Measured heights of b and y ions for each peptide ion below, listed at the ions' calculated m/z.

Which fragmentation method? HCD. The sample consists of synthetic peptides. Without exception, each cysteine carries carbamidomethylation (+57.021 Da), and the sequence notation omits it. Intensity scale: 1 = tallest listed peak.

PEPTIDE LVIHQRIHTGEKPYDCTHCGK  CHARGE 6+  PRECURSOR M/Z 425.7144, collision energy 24
147.113/0.156 y1
204.134/0.146 y2
213.160/0.663 b2
333.207/0.077 b8+++
364.165/0.430 y3
379.820/1.000 y9+++
381.655/0.197 y6++
439.168/0.152 y7++
484.540/0.282 y12+++
501.224/0.215 y4
520.700/0.343 y8++
563.908/0.107 y14+++
569.226/0.998 y9++
602.271/0.124 y5
696.323/0.147 y17+++
762.302/0.097 y6
877.329/0.123 y7

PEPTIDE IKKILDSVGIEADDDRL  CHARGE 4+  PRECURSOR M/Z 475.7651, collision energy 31
132.102/0.152 y1
242.186/0.072 b2
259.632/0.015 y4++
288.203/0.246 y2
317.146/0.081 y5++
352.664/0.068 y6++
356.242/0.011 b6++
370.281/0.018 b3
403.230/0.641 y3
423.259/0.010 b12+++
449.292/0.023 b8++
477.803/0.495 b9++
518.257/0.786 y4
534.345/0.321 b10++
596.449/0.054 b5
598.866/0.194 b11++
633.284/1.000 y5
634.385/0.031 b12++
704.321/0.682 y6
711.476/0.035 b6
798.508/0.029 b7
833.364/0.105 y7
897.577/0.038 b8
954.598/0.315 b9
1067.682/0.028 b10

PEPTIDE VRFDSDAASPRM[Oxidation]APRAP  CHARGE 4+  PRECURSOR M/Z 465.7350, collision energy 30
116.071/0.085 y1
187.108/0.025 y2
256.177/0.092 b2
259.640/0.039 b4++
303.156/0.028 b5++
304.501/0.031 y8+++
360.669/0.094 b6++
396.188/0.030 b7++
403.245/0.035 b3
440.262/0.058 y4
456.248/0.379 y8++
499.764/0.753 y9++
518.272/0.295 b4
535.282/1.000 y10++
570.801/0.450 y11++
587.621/0.022 y16+++
605.304/0.184 b5
628.314/0.142 y12++
671.830/0.044 y13++
720.331/0.612 b6
791.368/0.162 b7
862.405/0.045 b8